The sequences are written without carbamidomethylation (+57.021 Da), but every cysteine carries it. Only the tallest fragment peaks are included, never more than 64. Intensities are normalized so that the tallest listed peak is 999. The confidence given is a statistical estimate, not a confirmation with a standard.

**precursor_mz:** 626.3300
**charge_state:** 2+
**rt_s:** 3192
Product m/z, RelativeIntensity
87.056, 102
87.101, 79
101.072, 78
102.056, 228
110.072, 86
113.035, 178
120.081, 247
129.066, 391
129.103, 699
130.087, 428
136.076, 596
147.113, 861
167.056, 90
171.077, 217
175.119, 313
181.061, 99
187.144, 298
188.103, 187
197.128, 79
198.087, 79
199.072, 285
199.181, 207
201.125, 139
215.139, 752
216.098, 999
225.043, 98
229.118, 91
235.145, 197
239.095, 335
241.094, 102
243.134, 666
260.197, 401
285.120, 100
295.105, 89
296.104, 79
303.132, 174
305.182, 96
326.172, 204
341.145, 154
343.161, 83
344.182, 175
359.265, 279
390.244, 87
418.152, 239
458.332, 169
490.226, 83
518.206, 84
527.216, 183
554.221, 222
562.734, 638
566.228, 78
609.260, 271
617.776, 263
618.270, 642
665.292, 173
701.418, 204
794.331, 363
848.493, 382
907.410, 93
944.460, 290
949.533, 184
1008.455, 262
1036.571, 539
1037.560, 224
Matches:
- TNSTFNQ(+0.98)VVLK 55%
- TNSTFN(+0.98)QVVLK 40%
Species: Homo sapiens | Measured neutral mass: 1250.645 Da
Peak assignments for the first candidate: 87.056 Imm-N, 120.081 Imm-F, 129.103 y1-H2O, 130.087 y1-NH3, 147.113 y1, 188.103 a2, 198.087 b2-H2O, 199.072 b2-NH3, 216.098 b2, 260.197 y2, 285.120 b3-H2O, 303.132 b3, 343.161 NQ(+0.98)V internal, 359.265 y3, 458.332 y4, 665.292 b6, 701.418 y6, 794.331 b7, 848.493 y7, 949.533 y8, 1036.571 y9

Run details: The sample is from Homo sapiens. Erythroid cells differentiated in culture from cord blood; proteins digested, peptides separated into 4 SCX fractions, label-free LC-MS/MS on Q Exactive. Recorded for this sample: material: erythroid cells differentiated from umbilical cord blood; fraction: SCX fraction 3; method: label-free, Q Exactive. The digest was prepared with trypsin. The spectra were recorded with HCD fragmentation.